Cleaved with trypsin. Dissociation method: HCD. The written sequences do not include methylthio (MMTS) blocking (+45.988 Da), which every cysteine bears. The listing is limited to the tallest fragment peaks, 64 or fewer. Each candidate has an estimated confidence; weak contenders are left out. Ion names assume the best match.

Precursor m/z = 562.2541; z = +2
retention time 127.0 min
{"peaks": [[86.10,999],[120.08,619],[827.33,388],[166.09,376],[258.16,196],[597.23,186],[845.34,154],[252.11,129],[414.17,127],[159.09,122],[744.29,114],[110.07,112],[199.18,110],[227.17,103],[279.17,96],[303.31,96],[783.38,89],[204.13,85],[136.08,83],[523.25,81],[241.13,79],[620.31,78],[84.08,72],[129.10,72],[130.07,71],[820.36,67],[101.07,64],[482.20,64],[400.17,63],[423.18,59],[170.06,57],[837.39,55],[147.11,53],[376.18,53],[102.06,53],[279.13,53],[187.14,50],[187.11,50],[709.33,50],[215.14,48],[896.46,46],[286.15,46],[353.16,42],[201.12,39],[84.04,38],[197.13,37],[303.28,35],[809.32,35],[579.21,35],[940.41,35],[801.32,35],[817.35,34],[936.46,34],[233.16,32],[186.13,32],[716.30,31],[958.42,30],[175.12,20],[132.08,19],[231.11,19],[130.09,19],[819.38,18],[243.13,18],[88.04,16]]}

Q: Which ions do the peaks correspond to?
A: imm E-H2O (84.04), imm L/I (86.10), imm D (88.04), imm E (102.06), imm H (110.07), imm F (120.08), y1+ (166.09), int(TL-CO) (187.14), int(TL-H2O) (197.13), int(TL) (215.14), b2+ (252.11), y2+ (279.17), b3+ (353.16), b7-H2O++ (414.17), b7++ (423.18), b4+ (482.20), b5-H2O+ (579.21), b5+ (597.23), a6+ (716.30), b6+ (744.29), a7+ (817.35), b7-H2O+ (827.33), b7+ (845.34), b8-H2O+ (940.41), b8+ (958.42)

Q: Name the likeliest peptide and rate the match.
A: HNTEDFTLF
Confidence in the match: 99%